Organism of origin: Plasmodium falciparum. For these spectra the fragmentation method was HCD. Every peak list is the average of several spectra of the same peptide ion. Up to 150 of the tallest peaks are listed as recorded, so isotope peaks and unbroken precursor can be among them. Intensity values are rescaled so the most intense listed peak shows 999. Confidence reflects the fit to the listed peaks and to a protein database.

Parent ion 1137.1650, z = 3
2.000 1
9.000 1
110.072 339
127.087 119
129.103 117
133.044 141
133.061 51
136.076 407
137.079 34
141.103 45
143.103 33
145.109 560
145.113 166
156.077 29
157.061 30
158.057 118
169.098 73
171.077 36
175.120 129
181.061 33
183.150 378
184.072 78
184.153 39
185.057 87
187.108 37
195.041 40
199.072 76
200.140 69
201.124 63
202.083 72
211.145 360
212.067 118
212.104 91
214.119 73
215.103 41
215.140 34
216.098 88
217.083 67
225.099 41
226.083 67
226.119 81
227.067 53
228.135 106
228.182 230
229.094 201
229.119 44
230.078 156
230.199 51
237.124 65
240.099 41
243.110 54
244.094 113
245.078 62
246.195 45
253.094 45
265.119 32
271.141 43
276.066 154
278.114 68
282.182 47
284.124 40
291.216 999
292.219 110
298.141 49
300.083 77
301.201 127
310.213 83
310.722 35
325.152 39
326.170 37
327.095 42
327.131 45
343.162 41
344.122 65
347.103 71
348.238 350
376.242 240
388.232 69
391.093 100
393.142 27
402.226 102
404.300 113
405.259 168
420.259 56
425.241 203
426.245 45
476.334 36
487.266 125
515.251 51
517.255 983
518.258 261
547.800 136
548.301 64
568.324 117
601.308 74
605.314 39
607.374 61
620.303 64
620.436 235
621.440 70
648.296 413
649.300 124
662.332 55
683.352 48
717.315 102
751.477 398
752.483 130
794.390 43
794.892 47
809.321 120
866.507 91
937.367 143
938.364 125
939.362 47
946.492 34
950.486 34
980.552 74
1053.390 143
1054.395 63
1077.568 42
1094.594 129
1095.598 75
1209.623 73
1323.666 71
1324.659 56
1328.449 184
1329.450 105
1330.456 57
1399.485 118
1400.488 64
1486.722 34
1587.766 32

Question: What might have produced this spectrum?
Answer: [iTRAQ4plex]-WADMC[Carbamidomethyl]EDC[Carbamidomethyl]DAPLVDTYNDNNDMK[iTRAQ4plex]GK[iTRAQ4plex], secure

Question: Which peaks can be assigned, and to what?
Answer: 133.044 Imm-C(cam); 136.076 Imm-Y; 137.079 Imm-Y M+1; 145.109 tag ion; 282.182 internal APL; 284.124 internal DAP; 291.216 y1; 292.219 y1 M+1; 310.213 internal PLV; 310.722 y3^2+; 344.122 internal NDN; 347.103 internal C[Carbamidomethyl]DA; 348.238 y2; 376.242 y4^2+; 391.093 internal DC[Carbamidomethyl]D; 393.142 internal YND; 402.226 b2; 425.241 y5-NH3^2+; 517.255 b3; 518.258 b3 M+1; 547.800 y7^2+; 548.301 y7^2+ M+1; 605.314 y8^2+; 620.303 a4; 620.436 y3; 621.440 y3 M+1; 648.296 b4; 649.300 b4 M+1; 662.332 y9^2+; 751.477 y4; 752.483 y4 M+1; 794.390 y11^2+; 794.892 y11^2+ M+1; 866.507 y5; 937.367 b6; 938.364 b6 M+1; 939.362 b6 M+2; 980.552 y6; 1077.568 y7-NH3; 1094.594 y7; 1095.598 y7 M+1; 1209.623 y8; 1323.666 y9; 1324.659 y9 M+1; 1486.722 y10; 1587.766 y11

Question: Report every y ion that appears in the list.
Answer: y1, y2, y3, y4, y5, y6, y7, y8, y9, y10 and y11.

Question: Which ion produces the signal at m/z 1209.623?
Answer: That peak, m/z 1209.623, is y8: the last 8 residues (DNNDMKGK), charge 1+.

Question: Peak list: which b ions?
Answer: b2, b3, b4 and b6.